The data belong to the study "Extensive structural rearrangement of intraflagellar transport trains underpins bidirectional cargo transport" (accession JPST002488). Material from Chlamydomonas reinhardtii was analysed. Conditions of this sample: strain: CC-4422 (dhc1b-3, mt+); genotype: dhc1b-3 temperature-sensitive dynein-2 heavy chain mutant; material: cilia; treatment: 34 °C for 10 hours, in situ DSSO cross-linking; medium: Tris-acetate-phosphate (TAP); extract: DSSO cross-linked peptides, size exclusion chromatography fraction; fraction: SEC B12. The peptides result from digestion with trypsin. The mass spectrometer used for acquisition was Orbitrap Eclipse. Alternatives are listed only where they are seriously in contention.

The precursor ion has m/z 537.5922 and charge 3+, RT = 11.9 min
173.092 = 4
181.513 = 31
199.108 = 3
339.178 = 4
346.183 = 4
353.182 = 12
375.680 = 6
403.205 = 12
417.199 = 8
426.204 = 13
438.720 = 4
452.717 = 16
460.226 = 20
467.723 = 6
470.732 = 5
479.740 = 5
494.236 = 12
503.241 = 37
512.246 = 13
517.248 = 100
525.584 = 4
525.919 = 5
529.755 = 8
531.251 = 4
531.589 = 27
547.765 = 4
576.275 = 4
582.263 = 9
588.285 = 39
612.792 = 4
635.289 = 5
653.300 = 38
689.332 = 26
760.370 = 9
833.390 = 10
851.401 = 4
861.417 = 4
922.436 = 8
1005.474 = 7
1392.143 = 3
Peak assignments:
346.18 → y4
403.21 → y5
460.23 → y6
517.25 → y7
588.29 → y8
689.33 → y9
760.37 → y10
861.42 → y11
479.74 → y12++
582.26 → b7
653.30 → b8
375.68 → b9++
851.40 → b10
426.20 → b10++
922.44 → b11
512.25 → b12++
547.77 → b13++
576.28 → b14++
470.73 → y12-H2O++
635.29 → b8-H2O
833.39 → b10-H2O
417.20 → b10-H2O++
452.72 → b11-H2O++
1005.47 → b12-H2O
503.24 → b12-H2O++
531.59 → prec-H2O+++
173.09 → int. TA
199.11 → int. PT
Suggested sequence: AASHGSAAPTATAGGGGGGR (confidence 99%)
Molecular formula: C63H103N25O25
Matched intensity: 82%
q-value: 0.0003
Taxon: Chlamydomonas reinhardtii
Precursor neutral mass: 1609.755 Da